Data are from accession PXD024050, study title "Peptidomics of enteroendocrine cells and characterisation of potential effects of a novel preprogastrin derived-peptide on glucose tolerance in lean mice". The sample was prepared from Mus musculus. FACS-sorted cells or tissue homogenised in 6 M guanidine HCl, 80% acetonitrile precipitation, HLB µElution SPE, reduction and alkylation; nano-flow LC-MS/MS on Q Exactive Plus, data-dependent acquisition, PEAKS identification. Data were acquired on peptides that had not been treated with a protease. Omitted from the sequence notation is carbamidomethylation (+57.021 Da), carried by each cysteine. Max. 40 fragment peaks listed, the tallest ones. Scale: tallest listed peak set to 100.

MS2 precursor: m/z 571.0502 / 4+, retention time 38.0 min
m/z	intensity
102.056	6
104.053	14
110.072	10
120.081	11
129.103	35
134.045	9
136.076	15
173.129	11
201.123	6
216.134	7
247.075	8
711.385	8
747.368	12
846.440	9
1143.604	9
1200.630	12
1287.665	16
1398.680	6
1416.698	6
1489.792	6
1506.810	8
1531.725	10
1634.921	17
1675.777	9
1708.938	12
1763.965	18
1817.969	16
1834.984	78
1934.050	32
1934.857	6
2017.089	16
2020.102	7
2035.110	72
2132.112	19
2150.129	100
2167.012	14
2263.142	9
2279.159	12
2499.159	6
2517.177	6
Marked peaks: 1506.810: y12; 1634.921: y13 +K; 1763.965: y14 +E; 1834.984: y15 +A; 1934.050: y16 +V; 2035.110: y17 +T; 2150.129: y18 +D; 247.075: b2 +MD; 846.440: b14^2; 1489.792: y12-17; 1817.969: y15-17; 2017.089: y17-18; 2132.112: y18-18; 173.129: int. TV-28; 201.123: int. TV; 216.134: int. KS; 102.056: E immonium; 104.053: M immonium; 136.076: Y immonium
Assignment: MDTVAEKALQEYRRKSRAE
Match confidence: probable
Modified residues: none | Formula: C95H161N31O32S | Calculated mass: 2280.1645 Da | Backbone bonds with an ion: 8 of 18 | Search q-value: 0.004 | Protein match: Clusterin (Clu, Q06890) | Precursor neutral mass: 2280.172 Da | Residues the ladder does not order: A8-R14, K15-E19